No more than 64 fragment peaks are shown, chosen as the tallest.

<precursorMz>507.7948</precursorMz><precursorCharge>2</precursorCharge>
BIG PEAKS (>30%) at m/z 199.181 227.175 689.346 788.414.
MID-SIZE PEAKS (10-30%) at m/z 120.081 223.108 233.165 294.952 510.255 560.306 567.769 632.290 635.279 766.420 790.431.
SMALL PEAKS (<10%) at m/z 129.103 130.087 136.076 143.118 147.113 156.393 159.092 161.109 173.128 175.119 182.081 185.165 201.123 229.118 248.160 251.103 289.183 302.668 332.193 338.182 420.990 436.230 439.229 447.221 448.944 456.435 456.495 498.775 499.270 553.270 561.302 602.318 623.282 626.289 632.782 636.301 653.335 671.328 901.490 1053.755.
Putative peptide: LIVQ[Deamidated]IDNAK
Confidence: 0.99
Modified residues: deamidation on Q4 | Monoisotopic mass: 1013.5757 Da | Error: -0.7 ppm | Share of listed intensity explained: 54% | Bonds covered: 7 of 8 | Neutral mass: 1013.575 Da
Assignments: 129.103 y1-H2O, 130.087 y1-NH3, 147.113 y1, 199.181 a2, 201.123 y2-NH3, 227.175 b2, 229.118 internal VQ[Deamidated], 332.193 y3, 447.221 y4, 560.306 y5, 671.328 y6-H2O, 689.346 y6, 788.414 y7, 901.490 y8

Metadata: This one is from Homo sapiens. Peptides were generated by digestion with trypsin. Ions fragmented via HCD.